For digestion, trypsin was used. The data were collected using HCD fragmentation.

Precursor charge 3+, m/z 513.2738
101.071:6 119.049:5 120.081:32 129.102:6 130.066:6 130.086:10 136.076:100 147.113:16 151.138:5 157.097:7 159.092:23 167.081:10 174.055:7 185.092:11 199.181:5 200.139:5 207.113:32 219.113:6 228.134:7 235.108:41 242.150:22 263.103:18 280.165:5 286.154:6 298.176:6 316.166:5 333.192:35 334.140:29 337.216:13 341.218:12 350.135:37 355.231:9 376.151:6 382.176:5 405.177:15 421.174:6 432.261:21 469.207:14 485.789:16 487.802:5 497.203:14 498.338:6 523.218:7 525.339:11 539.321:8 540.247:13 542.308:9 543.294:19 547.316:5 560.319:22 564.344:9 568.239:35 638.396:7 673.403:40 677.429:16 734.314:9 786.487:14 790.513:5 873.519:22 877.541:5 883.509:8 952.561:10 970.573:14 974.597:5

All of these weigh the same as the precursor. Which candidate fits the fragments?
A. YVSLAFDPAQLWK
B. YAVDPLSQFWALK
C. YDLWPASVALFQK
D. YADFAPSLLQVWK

D. The b and y ions that match come to 2 for A, 2 for B, 2 for C and 13 for D.

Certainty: secure
Fragment assignments:
101.071	Q immonium
120.081	F immonium
129.102	y1-H2O
130.086	y1-NH3
136.076	Y immonium
147.113	y1
157.097	int PS-CO
159.092	W immonium
167.081	int PS-H2O
185.092	int PS
200.139	int QV-CO
207.113	a2
219.113	int FA
228.134	int QV
235.108	b2
242.150	int LQ
263.103	int DF
280.165	int PSL-H2O
286.154	int VW
298.176	int PSL
316.166	y2-NH3
333.192	y2
334.140	int ADF
341.218	int LQV
350.135	b3
355.231	int LLQ
405.177	int ADFA
432.261	y3
469.207	a4
485.789	y8 2+
497.203	b4
539.321	int PSLLQ
540.247	a5
542.308	y4-H2O
543.294	y4-NH3
560.319	y4
568.239	b5
673.403	y5
734.314	b7-H2O
786.487	y6
873.519	y7
952.561	y8-H2O
970.573	y8